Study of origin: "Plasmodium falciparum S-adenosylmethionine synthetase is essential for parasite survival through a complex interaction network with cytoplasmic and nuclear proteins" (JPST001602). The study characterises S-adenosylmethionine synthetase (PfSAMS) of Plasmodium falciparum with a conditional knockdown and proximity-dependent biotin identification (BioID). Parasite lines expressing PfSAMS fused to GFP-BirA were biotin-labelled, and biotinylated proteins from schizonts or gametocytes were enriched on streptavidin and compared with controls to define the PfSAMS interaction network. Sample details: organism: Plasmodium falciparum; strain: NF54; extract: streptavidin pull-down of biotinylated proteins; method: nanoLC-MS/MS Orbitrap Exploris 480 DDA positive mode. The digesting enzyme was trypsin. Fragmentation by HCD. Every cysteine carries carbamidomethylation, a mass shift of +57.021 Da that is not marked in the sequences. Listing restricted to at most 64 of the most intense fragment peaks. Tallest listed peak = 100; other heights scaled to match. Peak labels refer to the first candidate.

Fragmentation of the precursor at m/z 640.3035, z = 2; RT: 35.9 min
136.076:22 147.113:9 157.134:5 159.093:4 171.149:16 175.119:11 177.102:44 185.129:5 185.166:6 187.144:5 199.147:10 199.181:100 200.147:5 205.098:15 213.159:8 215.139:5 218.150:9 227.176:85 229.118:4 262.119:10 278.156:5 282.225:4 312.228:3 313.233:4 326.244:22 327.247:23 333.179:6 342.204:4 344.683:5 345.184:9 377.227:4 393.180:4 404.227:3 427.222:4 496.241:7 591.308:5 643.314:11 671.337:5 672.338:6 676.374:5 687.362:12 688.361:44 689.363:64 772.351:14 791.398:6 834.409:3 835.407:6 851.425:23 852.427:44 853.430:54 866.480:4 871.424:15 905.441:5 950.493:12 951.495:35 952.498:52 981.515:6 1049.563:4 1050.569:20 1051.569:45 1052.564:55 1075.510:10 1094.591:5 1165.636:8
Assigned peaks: y1 +K (147.113) | y2 +A (218.150) | y3 +D (333.179) | y4 +Y (496.241) | y5 +F (643.314) | y6 +E (772.351) | y7 +V (871.424) | y9 +GF (1075.510) | b2 +GF (205.098) | b3 +G (262.119) | a2 (177.102) | immonium Y (136.076)
Candidate: GFGFVEFYDAK (99%)
Modified residues: none
Theoretical neutral mass: 1278.5921 Da
Mass error: +0.3 ppm
Cleavages seen: 9 of 10
Stretches of unproven order: G1-F2